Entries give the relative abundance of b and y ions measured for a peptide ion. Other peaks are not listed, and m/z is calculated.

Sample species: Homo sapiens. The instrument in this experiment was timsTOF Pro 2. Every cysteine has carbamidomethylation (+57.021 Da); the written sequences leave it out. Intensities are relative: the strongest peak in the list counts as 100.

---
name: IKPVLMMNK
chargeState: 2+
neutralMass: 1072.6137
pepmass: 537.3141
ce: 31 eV
mzs: [832.442, 636.321, 392.196, 735.389, 523.237, 261.156, 242.186, 960.537, 682.432, 927.515]
intensities: [100, 11, 11, 8, 8, 5, 4, 4, 4, 3]
ann: ["y7", "y5", "y3", "y6", "y4", "y2", "b2", "y8", "b6", "b8"]

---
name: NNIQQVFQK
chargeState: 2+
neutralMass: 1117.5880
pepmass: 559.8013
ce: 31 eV
mzs: [422.240, 598.294, 777.425, 890.509, 649.367, 342.177]
intensities: [100, 96, 96, 90, 86, 74]
ann: ["y3", "b5", "y6", "y7", "y5", "b3"]

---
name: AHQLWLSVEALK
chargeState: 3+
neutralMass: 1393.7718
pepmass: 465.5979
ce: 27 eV
mzs: [331.234, 559.345, 636.325, 646.377, 945.540, 450.246, 759.461, 460.277]
intensities: [100, 99, 98, 92, 71, 70, 56, 49]
ann: ["y3", "y5", "b5", "y6", "y8", "b4", "y7", "y4"]

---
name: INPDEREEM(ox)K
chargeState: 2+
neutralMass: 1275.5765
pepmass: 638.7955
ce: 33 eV
mzs: [440.214, 708.334, 1049.457, 1130.478, 983.443]
intensities: [100, 57, 45, 34, 28]
ann: ["b4", "y5", "y8", "b9", "b8"]

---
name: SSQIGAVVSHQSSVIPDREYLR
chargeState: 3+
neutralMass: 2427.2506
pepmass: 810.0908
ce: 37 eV
mzs: [643.341, 1063.571, 893.466, 943.000, 544.273, 736.410, 303.130, 829.441, 474.749, 978.518, 843.932, 742.409, 416.214, 1007.029]
intensities: [100, 98, 92, 84, 79, 77, 70, 66, 61, 60, 58, 55, 52, 43]
ann: ["b7", "y19^2", "y15^2", "y16^2", "b6", "y5", "b3", "b9", "y7^2", "y17^2", "y14^2", "b8", "b4", "y18^2"]

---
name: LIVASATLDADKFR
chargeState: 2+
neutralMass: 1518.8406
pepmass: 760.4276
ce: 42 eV
mzs: [1036.542, 864.457, 636.346, 450.282, 227.175, 1123.574, 1293.680, 751.373, 1194.611, 965.505]
intensities: [100, 86, 73, 71, 70, 62, 51, 45, 36, 20]
ann: ["y9", "y7", "y5", "y3", "b2", "y10", "y12", "y6", "y11", "y8"]

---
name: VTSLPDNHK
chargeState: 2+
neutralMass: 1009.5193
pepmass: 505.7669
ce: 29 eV
mzs: [610.294, 810.410, 723.378, 911.458, 398.215]
intensities: [100, 98, 77, 34, 21]
ann: ["y5", "y7", "y6", "y8", "y3"]

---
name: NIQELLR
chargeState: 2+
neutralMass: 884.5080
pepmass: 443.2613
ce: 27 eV
mzs: [658.388, 598.320, 771.472, 530.330, 288.203, 356.193, 401.287]
intensities: [100, 76, 51, 48, 39, 35, 19]
ann: ["y5", "b5", "y6", "y4", "y2", "b3", "y3"]

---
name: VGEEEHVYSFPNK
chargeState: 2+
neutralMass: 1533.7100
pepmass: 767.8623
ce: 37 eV
mzs: [681.284, 755.372, 1030.448, 991.500, 780.352, 1177.516, 358.208, 854.441, 1249.585, 592.309, 1120.542]
intensities: [100, 93, 83, 83, 82, 70, 69, 58, 52, 51, 24]
ann: ["b6", "y6", "b9", "y8", "b7", "b10", "y3", "y7", "y10", "y5", "y9"]

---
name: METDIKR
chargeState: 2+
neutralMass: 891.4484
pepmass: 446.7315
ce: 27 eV
mzs: [416.298, 531.325, 761.415, 261.090, 632.373, 718.344]
intensities: [100, 83, 83, 74, 51, 25]
ann: ["y3", "y4", "y6", "b2", "y5", "b6"]

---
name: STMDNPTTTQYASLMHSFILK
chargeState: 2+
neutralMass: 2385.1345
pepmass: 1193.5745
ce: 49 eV
mzs: [848.345, 1077.452, 607.381, 1309.697, 744.440, 1511.668, 1639.851]
intensities: [100, 62, 61, 46, 43, 28, 18]
ann: ["b8", "b10", "y5", "y11", "y6", "b14", "y14"]

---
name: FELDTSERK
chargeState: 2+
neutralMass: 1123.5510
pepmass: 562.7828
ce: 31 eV
mzs: [277.118, 735.363, 848.447, 432.257, 390.202, 620.336, 303.214, 977.490, 505.229, 519.289, 978.453]
intensities: [100, 79, 38, 36, 34, 30, 21, 19, 18, 15, 11]
ann: ["b2", "y6", "y7", "y3", "b3", "y5", "y2", "y8", "b4", "y4", "b8"]

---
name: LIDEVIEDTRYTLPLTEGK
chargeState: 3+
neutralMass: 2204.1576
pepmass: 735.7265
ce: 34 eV
mzs: [471.245, 818.433, 829.935, 1046.544, 511.282, 592.812, 990.002, 644.361, 932.489, 547.309, 761.891, 570.313, 867.967, 639.856, 697.370, 858.493, 227.175, 1184.616, 683.397, 1030.033]
intensities: [100, 95, 94, 87, 85, 81, 78, 71, 67, 66, 52, 52, 51, 44, 44, 44, 42, 41, 39, 38]
ann: ["b4", "y14^2", "b14^2", "y18^2", "y9^2", "b10^2", "y17^2", "y6", "y16^2", "y5", "y13^2", "b5", "y15^2", "y11^2", "y12^2", "y8", "b2", "b10", "b6", "b18^2"]

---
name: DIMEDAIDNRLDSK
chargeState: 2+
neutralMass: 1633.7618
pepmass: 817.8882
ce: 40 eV
mzs: [732.400, 360.159, 1286.604, 1031.548, 960.511, 1146.575, 847.427, 1406.658, 675.265, 1401.631]
intensities: [100, 63, 54, 51, 50, 37, 35, 32, 17, 14]
ann: ["y6", "b3", "b11", "y9", "y8", "y10", "y7", "y12", "b6", "b12"]